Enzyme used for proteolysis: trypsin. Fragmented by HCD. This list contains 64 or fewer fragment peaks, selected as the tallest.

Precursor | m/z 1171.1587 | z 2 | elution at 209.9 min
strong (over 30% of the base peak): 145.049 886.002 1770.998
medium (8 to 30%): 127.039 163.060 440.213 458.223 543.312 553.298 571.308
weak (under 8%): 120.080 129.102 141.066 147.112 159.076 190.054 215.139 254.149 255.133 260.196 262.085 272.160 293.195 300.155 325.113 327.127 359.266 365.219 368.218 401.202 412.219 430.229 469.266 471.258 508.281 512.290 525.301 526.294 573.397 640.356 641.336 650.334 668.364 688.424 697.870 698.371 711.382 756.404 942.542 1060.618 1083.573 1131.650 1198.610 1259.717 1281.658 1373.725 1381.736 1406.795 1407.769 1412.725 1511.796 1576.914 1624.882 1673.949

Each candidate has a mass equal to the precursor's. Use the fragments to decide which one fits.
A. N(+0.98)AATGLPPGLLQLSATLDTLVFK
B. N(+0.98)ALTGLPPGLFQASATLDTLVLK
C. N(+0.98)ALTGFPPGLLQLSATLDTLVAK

Option: B; peptide: N(+0.98)ALTGLPPGLFQASATLDTLVLK. Matched b and y ion counts: 1 for A, 18 for B and 7 for C.

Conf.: very strong
Assigned peaks:
- y1+, 147.112
- y2+, 260.196
- y3+, 359.266
- y5+, 573.397
- y6+, 688.424
- y10+, 1060.618
- y11+, 1131.650
- y12+, 1259.717
- y13+, 1406.795
- y16+, 1673.949
- y17+, 1770.998
- y17++, 886.002
- y18++, 942.542
- b3+, 300.155
- b4+, 401.202
- b5+, 458.223
- b6+, 571.308
- b7+, 668.364
- y1-H2O+, 129.102
- b5-H2O+, 440.213
- b6-H2O+, 553.298
- a2+, 159.076
- a3+, 272.160
- a5+, 430.229
- a6+, 543.312
- int. LT, 215.139
- int. GLPP, 365.219
- immonium F, 120.080